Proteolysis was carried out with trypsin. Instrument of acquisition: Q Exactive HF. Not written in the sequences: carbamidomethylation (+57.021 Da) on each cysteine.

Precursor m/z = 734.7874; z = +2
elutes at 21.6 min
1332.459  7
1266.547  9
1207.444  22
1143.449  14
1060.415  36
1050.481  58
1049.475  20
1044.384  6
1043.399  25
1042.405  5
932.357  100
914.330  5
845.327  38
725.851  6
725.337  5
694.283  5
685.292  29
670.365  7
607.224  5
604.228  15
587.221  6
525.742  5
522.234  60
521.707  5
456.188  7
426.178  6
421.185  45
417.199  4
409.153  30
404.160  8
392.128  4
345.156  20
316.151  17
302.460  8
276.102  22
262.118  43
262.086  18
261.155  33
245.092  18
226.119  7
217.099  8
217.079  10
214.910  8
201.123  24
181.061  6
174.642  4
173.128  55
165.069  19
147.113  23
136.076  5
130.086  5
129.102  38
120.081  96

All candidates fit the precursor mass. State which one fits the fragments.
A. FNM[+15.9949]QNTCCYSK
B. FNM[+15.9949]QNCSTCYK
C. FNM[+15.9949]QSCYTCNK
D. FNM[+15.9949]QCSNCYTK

C fits best. Compare the matched b and y ions: 7 for A, 7 for B, 12 for C and 8 for D.

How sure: 99%
Fragment annotation: 932.357 y7+ | 120.081 immonium F | 522.234 y4+ | 421.185 y3+ | 262.118 b2+ | 129.102 y1-H2O+ | 845.327 y6+ | 1060.415 y8+ | 261.155 y2+ | 409.153 b3+ | 685.292 y5+ | 1043.399 y8-NH3+ | 147.113 y1+ | 1207.444 y9+ | 276.102 int. M[+15.9949]Q | 345.156 b3-CH4SO+ | 262.086 int. NM[+15.9949] | 245.092 b2-NH3+ | 604.228 y9++ | 1143.449 y9-CH4SO+ | 404.160 y3-NH3+ | 136.076 immonium Y | 130.086 y1-NH3+ | 521.707 y8-H2O++ | 1042.405 y8-H2O+ | 392.128 b3-NH3+